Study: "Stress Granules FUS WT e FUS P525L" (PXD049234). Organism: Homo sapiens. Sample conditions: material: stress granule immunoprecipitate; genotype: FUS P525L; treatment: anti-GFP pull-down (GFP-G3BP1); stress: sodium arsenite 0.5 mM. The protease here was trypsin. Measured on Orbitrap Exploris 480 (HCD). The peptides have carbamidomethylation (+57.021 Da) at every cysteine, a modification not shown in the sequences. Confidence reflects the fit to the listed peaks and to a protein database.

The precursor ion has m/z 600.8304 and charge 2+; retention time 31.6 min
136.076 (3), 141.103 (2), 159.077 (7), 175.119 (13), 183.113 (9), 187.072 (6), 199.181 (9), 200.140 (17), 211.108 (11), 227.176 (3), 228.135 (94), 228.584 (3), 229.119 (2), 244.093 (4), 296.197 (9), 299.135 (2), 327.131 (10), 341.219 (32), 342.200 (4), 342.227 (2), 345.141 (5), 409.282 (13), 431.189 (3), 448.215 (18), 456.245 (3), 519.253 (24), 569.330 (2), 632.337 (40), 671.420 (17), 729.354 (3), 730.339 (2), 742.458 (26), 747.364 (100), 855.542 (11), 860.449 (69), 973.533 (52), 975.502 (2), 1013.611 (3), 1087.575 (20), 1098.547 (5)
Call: INLIDLAGSER (99%)
Matched intensity: 79%; Protein: Kinesin-like protein KIF14 (KIF14, Q15058); Residues the ladder does not order: G8-E10
Identified fragments: y1+ +R = 175.119; y4+ +GSE = 448.215; y5+ +A = 519.253; y6+ +L = 632.337; y7+ +D = 747.364; y8+ +I = 860.449; y9+ +L = 973.533; y10+ +N = 1087.575; b2+ +IN = 228.135; b3+ +L = 341.219; b5+ +ID = 569.330; y4-NH3+ = 431.189; y7-H2O+ = 729.354; y7-NH3+ = 730.339; b2-NH3+ = 211.108; a2+ = 200.140; int LI-CO = 199.181; int LI = 227.176; int ID = 229.119; int AGSE = 345.141; int NLID = 456.245